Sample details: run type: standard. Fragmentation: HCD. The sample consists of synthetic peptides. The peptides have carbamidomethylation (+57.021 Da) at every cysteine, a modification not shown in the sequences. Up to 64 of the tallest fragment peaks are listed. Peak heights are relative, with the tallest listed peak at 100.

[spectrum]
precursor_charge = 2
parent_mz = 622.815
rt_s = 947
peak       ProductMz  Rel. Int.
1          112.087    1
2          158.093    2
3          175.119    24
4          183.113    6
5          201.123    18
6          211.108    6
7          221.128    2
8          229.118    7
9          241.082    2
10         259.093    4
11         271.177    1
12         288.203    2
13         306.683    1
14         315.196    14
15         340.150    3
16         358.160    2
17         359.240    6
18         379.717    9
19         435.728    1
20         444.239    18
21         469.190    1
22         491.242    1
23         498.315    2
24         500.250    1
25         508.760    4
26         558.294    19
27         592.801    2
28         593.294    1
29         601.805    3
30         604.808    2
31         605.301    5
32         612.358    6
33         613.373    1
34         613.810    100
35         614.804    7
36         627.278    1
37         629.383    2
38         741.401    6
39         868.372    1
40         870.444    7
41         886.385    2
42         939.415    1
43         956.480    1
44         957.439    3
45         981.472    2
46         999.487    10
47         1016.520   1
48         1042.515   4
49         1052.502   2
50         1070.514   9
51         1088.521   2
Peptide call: EVEEENRALR
Posterior probability: 99%
Molecular formula: C50H85N17O20
Calculated monoisotopic mass: 1243.6157 Da
Intensity explained: 89%
Observed mass: 1243.615 Da
Annotated peaks: Imm-R-NH3 112.09 | y1-NH3 158.09 | y1 175.12 | a2 201.12 | b2-H2O 211.11 | b2 229.12 | EE-H2O internal 241.08 | EE internal 259.09 | y2-NH3 271.18 | y2 288.20 | y5-NH3^2 306.68 | y5^2 315.20 | b3-H2O 340.15 | b3 358.16 | y3 359.24 | y6^2 379.72 | y7-NH3^2 435.73 | y7^2 444.24 | b4-H2O 469.19 | y4-NH3 498.32 | y8-NH3^2 500.25 | y8^2 508.76 | y9^2 558.29 | y5-NH3 612.36 | parent-H2O^2 613.81 | y5 629.38 | y6-NH3 741.40 | b7-H2O 868.37 | y7-NH3 870.44 | b7 886.39 | b8-H2O 939.42 | y8-NH3 999.49 | y8 1016.52 | a9 1042.52 | b9-H2O 1052.50 | b9 1070.51